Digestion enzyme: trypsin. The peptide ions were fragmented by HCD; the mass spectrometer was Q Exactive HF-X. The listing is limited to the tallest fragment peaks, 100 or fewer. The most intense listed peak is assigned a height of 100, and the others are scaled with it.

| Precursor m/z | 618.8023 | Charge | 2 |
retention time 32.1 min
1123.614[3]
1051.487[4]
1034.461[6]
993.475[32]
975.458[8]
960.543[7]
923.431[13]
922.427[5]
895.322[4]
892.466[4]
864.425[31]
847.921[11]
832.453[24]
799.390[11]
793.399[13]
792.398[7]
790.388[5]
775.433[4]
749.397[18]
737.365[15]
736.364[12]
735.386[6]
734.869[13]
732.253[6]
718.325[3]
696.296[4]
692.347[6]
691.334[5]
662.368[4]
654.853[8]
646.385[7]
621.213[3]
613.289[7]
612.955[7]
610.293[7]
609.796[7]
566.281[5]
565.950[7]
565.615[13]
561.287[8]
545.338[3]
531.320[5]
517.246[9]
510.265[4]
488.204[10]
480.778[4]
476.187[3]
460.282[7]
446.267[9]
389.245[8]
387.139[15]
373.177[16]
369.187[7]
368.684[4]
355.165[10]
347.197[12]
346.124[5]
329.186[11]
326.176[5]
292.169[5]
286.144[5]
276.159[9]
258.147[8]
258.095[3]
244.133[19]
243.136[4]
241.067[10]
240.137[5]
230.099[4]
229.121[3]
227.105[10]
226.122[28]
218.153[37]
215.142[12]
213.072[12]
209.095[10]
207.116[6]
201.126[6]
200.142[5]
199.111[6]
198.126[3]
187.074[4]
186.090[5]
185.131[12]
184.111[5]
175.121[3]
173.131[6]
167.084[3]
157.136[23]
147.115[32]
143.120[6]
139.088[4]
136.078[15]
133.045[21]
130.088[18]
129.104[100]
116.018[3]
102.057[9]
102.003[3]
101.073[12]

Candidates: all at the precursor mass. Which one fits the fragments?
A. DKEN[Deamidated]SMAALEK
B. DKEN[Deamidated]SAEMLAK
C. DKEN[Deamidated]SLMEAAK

Best fit: A

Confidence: 99%
Annotated peaks: 102.057 [imm(E)], 129.104 [y1-18], 130.088 [y1-17], 147.115 [y1], 226.122 [b2-18], 227.105 [b2-17], 244.133 [b2], 258.147 [y2-18], 276.159 [y2], 355.165 [b3-18], 373.177 [b3], 389.245 [y3], 460.282 [y4], 488.204 [b4], 531.320 [y5], 561.287 [y10^2+], 609.796 [prec-18^2+], 610.293 [prec-17^2+], 662.368 [y6], 749.397 [y7], 864.425 [y8], 975.458 [y9-18], 993.475 [y9]